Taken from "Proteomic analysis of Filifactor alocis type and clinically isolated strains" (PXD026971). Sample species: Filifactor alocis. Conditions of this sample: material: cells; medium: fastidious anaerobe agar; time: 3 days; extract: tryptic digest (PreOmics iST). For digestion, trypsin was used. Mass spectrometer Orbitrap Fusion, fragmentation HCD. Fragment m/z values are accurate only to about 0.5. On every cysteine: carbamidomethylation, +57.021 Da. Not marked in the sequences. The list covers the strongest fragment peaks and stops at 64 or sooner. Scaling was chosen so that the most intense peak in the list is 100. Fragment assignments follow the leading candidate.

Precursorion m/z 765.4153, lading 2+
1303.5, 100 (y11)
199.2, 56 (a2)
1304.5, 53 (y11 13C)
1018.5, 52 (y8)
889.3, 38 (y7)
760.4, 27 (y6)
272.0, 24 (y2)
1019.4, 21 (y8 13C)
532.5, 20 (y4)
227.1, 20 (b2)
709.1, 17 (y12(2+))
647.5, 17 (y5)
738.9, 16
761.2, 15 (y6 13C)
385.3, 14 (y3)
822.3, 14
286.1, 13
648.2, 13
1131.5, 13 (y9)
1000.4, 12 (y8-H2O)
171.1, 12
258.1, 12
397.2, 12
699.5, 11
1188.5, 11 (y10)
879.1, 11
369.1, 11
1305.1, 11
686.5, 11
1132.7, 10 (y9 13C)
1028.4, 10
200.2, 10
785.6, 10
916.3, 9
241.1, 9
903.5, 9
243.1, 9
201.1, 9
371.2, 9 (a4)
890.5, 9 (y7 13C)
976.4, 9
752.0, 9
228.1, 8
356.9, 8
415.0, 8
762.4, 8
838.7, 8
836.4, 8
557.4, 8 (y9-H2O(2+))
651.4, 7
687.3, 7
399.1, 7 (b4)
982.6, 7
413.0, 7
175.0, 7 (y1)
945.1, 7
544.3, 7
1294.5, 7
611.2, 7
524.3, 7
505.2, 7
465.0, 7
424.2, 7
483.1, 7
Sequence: LLDGLEELDFLPR [0.99]
PTMs: none
Chemical formula: C70H112N16O22
Calculated mass: 1528.8137 Da
Mass error: +1.5 ppm
Explained intensity: 60%
Observed mass: 1528.816 Da